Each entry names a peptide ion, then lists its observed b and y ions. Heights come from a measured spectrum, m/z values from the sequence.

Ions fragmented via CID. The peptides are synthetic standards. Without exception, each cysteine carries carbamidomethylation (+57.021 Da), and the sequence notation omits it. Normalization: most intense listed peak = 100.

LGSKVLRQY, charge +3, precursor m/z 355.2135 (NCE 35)
171.113;3 b2
182.081;1 y1
441.780;2 b8²⁺
447.264;18 y7²⁺
466.241;1 y3
475.775;100 y8²⁺
579.325;2 y4
678.393;1 y5

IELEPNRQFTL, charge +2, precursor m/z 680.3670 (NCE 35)
233.150;9 y2
243.134;20 b2
356.218;13 b3
380.218;3 y3
438.240;15 y7²⁺
485.261;32 b4
490.762;3 b8²⁺
508.277;5 y4
559.304;27 y9²⁺
564.296;19 b9²⁺
614.820;88 b10²⁺
623.825;3 y10²⁺
664.378;3 y5
696.356;1 b6
778.421;2 y6
852.457;7 b7
875.473;100 y7
980.516;11 b8
1004.516;16 y8
1117.600;14 y9
1127.584;26 b9
1228.632;1 b10

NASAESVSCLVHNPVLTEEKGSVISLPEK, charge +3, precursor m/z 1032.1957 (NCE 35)
344.156;2 b4
373.208;28 y3
393.242;2 y7²⁺
436.758;2 y8²⁺
465.269;2 y9²⁺
473.199;6 b5
486.292;5 y4
529.316;6 y10²⁺
560.231;6 b6
573.324;18 y5
593.838;5 y11²⁺
628.290;3 b12²⁺
658.359;3 y12²⁺
659.299;4 b7
685.312;18 b13²⁺
686.408;20 y6
708.883;14 y13²⁺
733.838;7 b14²⁺
746.332;5 b8
765.425;12 y14²⁺
783.372;9 b15²⁺
785.477;8 y7
814.959;9 y15²⁺
839.914;9 b16²⁺
863.485;29 y16²⁺
872.509;16 y8
890.438;14 b17²⁺
906.362;8 b9
920.507;49 y17²⁺
929.530;55 y9
954.960;9 b18²⁺
989.036;95 y18²⁺
1038.570;1 y19²⁺
1057.625;26 y10
1083.528;5 b20²⁺
1095.112;25 y20²⁺
1112.039;16 b21²⁺
1118.515;16 b11
1155.555;15 b22²⁺
1175.128;20 y21²⁺
1186.668;20 y11
1205.089;15 b23²⁺
1218.644;100 y22²⁺
1255.574;22 b12
1261.631;26 b24²⁺
1268.178;11 y23²⁺
1305.147;10 b25²⁺
1311.694;61 y24²⁺
1315.710;10 y12
1361.689;39 b26²⁺
1369.616;24 b13
1376.215;33 y25²⁺
1411.734;23 y26²⁺
1416.758;23 y13
1455.250;6 y27²⁺
1466.669;6 b14
1474.737;12 b28²⁺
1490.768;5 y28²⁺
1529.842;11 y14
1565.738;17 b15
1678.822;12 b16
1725.963;7 y16
1779.869;2 b17
1840.006;2 y17
1908.912;4 b18
1977.065;1 y18